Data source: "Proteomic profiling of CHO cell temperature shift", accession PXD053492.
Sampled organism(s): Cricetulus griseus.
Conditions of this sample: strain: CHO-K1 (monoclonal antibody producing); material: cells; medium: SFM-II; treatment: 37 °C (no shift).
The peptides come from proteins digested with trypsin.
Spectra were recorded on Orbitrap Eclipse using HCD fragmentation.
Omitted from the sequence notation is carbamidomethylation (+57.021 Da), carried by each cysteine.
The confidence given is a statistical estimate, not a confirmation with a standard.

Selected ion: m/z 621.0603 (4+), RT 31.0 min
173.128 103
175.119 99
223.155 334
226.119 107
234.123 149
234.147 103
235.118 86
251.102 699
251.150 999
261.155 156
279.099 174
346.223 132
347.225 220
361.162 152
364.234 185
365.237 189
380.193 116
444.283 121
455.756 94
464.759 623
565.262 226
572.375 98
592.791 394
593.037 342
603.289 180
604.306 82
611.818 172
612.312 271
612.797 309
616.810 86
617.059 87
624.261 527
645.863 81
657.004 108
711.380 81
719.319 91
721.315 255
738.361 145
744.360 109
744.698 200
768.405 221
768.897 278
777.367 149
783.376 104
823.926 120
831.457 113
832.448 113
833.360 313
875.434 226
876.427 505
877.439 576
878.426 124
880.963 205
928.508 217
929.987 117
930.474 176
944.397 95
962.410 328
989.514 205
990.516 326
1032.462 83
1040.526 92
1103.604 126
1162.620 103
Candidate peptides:
- LHEDEPPQNMKPHPGSDKPLSK	high, 99%
Elemental formula: C107H169N31O35S | Precursor mass error: +0.1 ppm | Matched intensity: 45% | Bond coverage: 15 of 21 | Order taken from the database: D4-E5, P7-Q8, P12-H13, G15-D17, S21-K22
Marked peaks: a2 at 223.155 | y2 at 234.147 | b2 at 251.150 | y3 at 347.225 | b6 2+ at 361.162 | b3 at 380.193 | y4 at 444.283 | y9-H2O 2+ at 455.756 | y9 2+ at 464.759 | y5 at 572.375 | y21 4+ at 592.791 | y21 4+ isotope at 593.037 | precursor-NH3 4+ at 616.810 | precursor-NH3 4+ isotope at 617.059 | b5 at 624.261 | y12 2+ at 645.863 | y13 2+ at 711.380 | b6 at 721.315 | y20 3+ at 744.360 | y20 3+ isotope at 744.698 | y14 2+ at 768.405 | b13 2+ at 777.367 | y15-NH3 2+ at 823.926 | y8 at 831.457 | y16 2+ at 880.963 | y9 at 928.508 | y11 at 1162.620